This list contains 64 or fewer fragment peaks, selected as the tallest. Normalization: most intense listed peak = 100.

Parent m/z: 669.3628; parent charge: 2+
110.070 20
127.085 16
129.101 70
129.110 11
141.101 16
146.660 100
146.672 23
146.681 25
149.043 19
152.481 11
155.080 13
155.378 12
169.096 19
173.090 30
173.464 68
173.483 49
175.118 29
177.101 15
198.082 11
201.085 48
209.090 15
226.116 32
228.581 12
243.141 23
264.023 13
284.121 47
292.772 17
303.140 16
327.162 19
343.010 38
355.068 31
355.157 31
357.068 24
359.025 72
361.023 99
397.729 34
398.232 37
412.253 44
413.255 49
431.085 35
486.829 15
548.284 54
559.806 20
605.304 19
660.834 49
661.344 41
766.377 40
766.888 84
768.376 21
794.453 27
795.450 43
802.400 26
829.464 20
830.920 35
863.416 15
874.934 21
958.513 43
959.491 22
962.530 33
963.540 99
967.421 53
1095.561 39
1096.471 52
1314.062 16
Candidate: KNHEEELLAVR (0.90)
Modified residues: none | Elemental formula: C57H96N18O19 | Intensity explained: 16% | Bond coverage: 5 of 10 | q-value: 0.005 | Observed mass: 1336.711 Da | Order not fixed by the main ion series: E5-V10
Peak identities: 110.070 (immonium H), 129.110 (immonium R), 175.118 (y1), 226.116 (b2-NH3), 243.141 (b2), 548.284 (y9++), 605.304 (y10++), 660.834 (p-NH3++), 829.464 (y7), 958.513 (y8), 1095.561 (y9)

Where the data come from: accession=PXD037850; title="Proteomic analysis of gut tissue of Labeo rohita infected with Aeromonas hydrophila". This sample is of Labeo rohita origin. Sample conditions: material: intestine tissue; treatment: vehicle (PBS injection); time: 48 hours post infection. Protease for the digest: trypsin. Instrument: Orbitrap Fusion, HCD.